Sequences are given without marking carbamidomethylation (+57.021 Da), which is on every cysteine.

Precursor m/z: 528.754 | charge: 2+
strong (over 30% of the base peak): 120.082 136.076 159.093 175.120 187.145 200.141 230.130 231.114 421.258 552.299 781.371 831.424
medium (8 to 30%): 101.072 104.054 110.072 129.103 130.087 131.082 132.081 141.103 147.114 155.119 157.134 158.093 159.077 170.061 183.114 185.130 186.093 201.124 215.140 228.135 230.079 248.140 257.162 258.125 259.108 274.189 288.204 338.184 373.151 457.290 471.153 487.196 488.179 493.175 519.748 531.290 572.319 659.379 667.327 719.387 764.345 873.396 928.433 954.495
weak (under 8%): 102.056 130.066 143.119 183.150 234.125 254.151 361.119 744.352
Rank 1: QFNDMFVR, probability 0.99
PTMs: none
Theoretical neutral mass: 1055.4859 Da
Explained intensity: 40%
Bond coverage: 7 of 7
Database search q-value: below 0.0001
Organism: Candida albicans
Peak assignments:
* 101.07 = a_1
* 104.05 = imm M
* 120.08 = imm F
* 158.09 = y_1-17
* 175.12 = y_1
* 248.14 = a_2
* 257.16 = y_2-17
* 258.13 = b_2-18
* 259.11 = b_2-17
* 274.19 = y_2
* 361.12 = internal NDM
* 373.15 = b_3-17
* 421.26 = y_3
* 487.20 = b_4-18
* 488.18 = b_4-17
* 519.75 = precursor-18^2+
* 552.30 = y_4
* 667.33 = y_5
* 764.35 = y_6-17
* 781.37 = y_6
* 928.43 = y_7

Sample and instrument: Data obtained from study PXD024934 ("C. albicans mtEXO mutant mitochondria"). Species sampled: Candida albicans. Digested with trypsin. How were the spectra acquired? On LTQ Orbitrap Elite, using HCD.